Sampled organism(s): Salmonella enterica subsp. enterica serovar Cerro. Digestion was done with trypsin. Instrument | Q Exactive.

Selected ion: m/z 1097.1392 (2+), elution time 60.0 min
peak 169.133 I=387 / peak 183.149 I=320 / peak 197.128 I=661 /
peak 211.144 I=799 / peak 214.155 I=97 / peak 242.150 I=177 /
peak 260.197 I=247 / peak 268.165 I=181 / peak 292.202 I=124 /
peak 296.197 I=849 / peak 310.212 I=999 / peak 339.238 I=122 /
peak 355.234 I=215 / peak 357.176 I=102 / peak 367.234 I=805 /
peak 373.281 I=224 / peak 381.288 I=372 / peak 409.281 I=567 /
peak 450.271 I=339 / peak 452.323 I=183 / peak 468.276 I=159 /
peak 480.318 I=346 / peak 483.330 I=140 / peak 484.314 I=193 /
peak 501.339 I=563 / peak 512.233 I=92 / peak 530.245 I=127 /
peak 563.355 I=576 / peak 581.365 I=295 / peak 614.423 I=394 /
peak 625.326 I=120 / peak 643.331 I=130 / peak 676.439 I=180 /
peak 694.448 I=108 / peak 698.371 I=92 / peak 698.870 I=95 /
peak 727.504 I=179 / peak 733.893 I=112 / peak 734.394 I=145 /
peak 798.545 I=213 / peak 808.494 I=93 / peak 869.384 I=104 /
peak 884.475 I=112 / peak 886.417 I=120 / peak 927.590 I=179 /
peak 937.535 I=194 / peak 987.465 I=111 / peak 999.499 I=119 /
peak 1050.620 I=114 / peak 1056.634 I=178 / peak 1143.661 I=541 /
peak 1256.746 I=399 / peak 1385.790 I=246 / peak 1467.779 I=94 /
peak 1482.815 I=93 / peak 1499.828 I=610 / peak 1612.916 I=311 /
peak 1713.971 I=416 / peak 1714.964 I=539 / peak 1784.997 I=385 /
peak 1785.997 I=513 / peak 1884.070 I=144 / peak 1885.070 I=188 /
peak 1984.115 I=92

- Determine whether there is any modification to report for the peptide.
  No.

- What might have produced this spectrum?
  1. LPVVATLNELSEEALIQILK, 99%

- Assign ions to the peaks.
  260.197 y(2), 373.281 y(3), 501.339 y(4), 614.423 y(5), 727.504 y(6), 798.545 y(7), 927.590 y(8), 1056.634 y(9), 1143.661 y(10), 1256.746 y(11), 1385.790 y(12), 1499.828 y(13), 1612.916 y(14), 1713.971 y(15), 1784.997 y(16), 1884.070 y(17), 211.144 b(2), 310.212 b(3), 409.281 b(4), 480.318 b(5), 581.365 b(6), 694.448 b(7), 808.494 b(8), 937.535 b(9), 1050.620 b(10), 483.330 y(4)-H2O, 484.314 y(4)-NH3, 1482.815 y(13)-NH3, 292.202 b(3)-H2O, 563.355 b(6)-H2O, 676.439 b(7)-H2O, 183.149 a(2), 381.288 a(4), 452.323 a(5), 169.133 internal PV-CO, 197.128 internal PV, 214.155 internal IQ-CO, 242.150 internal IQ, 296.197 internal PVV, 355.234 internal LIQ, 357.176 internal LNE, 367.234 internal PVVA, 1714.964 y(15) isotope, 1785.997 y(16) isotope, 1885.070 y(17) isotope

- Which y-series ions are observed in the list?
  y2, y3, y4, y5, y6, y7, y8, y9, y10, y11, y12, y13, y14, y15, y16 and y17.

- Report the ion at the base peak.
  You are looking at b(3) at m/z 310.212, which corresponds to the first 3 residues (LPV), charge 1+.